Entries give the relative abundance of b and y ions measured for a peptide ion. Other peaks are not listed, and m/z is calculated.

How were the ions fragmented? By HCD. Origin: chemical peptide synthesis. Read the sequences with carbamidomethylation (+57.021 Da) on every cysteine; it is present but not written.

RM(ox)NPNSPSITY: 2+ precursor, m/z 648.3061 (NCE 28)
182.081	28	y1
283.129	100	y2
304.144	3	b2
315.145	1	b5²⁺
358.661	11	b6²⁺
396.213	3	y3
407.187	2	b7²⁺
418.187	15	b3
450.703	12	b8²⁺
507.245	7	b9²⁺
515.240	1	b4
557.769	49	b10²⁺
580.298	22	y5
629.282	17	b5
667.330	3	y6
716.314	69	b6
878.425	3	y8
900.399	39	b8
1013.483	83	b9
1114.531	11	b10

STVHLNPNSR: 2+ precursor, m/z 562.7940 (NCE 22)
189.087	4	b2
262.151	3	y2
419.220	100	y7²⁺
425.214	34	b4
468.754	50	y8²⁺
473.247	33	y4
519.278	3	y9²⁺
538.298	31	b5
587.290	62	y5
652.341	18	b6
700.374	50	y6
837.433	28	y7

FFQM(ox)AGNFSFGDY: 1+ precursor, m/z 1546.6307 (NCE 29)
182.081	3	y1
295.144	20	b2
297.108	5	y2
354.130	9	y3
423.203	71	b3
570.238	83	b4
588.230	25	y5
641.275	61	b5
698.297	34	b6
735.298	27	y6
812.340	64	b7
849.341	5	y7
906.363	14	y8
959.408	100	b8
977.400	21	y9
1046.440	24	b9
1124.435	12	y10
1193.508	12	b10
1252.494	9	y11
1365.557	6	b12

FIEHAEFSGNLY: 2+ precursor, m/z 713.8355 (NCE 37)
182.081	62	y1
261.160	15	b2
295.165	30	y2
364.174	4	b6²⁺
390.202	5	b3
437.708	1	b7²⁺
481.224	2	b8²⁺
509.735	1	b9²⁺
527.261	61	b4
566.757	1	b10²⁺
598.298	81	b5
623.299	1	b11²⁺
727.341	100	b6
874.409	42	b7
900.410	1	y8
961.441	12	b8
1018.463	22	b9
1132.506	43	b10
1245.590	2	b11

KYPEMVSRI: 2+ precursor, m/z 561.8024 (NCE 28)
132.102	1	y1
288.203	1	y2
292.166	24	b2
375.235	2	y3
389.218	1	b3
416.223	44	y7²⁺
474.303	3	y4
496.255	1	b8²⁺
497.755	16	y8²⁺
518.261	1	b4
605.344	9	y5
734.387	6	y6
831.439	100	y7
994.503	14	y8